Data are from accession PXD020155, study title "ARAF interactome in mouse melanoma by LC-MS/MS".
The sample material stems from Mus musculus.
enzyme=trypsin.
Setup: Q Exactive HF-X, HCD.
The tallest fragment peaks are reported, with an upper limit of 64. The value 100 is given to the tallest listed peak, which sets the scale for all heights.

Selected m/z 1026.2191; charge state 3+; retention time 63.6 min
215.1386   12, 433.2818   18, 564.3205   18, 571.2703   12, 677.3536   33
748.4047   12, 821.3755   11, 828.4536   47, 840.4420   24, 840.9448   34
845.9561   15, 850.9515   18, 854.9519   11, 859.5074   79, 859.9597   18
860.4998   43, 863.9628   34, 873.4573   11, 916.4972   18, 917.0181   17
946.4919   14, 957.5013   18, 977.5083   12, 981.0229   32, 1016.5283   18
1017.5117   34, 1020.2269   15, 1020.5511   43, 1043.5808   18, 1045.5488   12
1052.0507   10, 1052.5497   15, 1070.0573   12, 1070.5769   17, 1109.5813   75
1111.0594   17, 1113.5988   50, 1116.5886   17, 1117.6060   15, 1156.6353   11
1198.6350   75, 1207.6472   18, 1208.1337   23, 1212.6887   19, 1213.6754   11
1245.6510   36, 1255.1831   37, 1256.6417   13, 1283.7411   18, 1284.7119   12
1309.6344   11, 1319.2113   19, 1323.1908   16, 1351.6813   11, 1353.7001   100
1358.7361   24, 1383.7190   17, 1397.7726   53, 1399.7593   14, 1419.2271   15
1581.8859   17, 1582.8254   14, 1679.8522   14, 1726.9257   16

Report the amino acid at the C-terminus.
K = lysine.

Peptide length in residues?
Residue count: 29.

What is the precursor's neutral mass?
It comes to 3075.635 Da, via (m/z − 1.00728) × 3.

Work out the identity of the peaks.
433.2818 → y4
564.3205 → y5 +M
859.5074 → y8 +PVV
1116.5886 → y11 +AAD
1245.6510 → y12 +E
1358.7361 → y13 +L
748.4047 → y14^2 +H
1582.8254 → y15 +S
1679.8522 → y16 +P
840.4420 → y16^2
1212.6887 → b11
1283.7411 → b12 +A
1397.7726 → b13 +N
1581.8859 → b15 +PS
859.9597 → b16^2 +H
916.4972 → b17^2 +L
981.0229 → b18^2 +E
1016.5283 → b19^2 +A
1052.0507 → b20^2 +A
1109.5813 → b21^2 +D
1207.6472 → b23^2 +PV
957.5013 → y9-NH3
850.9515 → b16-H2O^2
1198.6350 → b23-H2O^2
1020.2269 → precursor-H2O^3
1020.5511 → precursor-NH3^3
215.1386 → internal IT
840.9448 → y16^2 M+1
1052.5497 → b20^2 M+1

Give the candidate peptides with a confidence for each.
VTDRNITLSLVANPSHLEAADPVVMGKTK, 99%

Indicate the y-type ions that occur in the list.
y4, y5, y8, y11, y12, y13, y14, y15 and y16.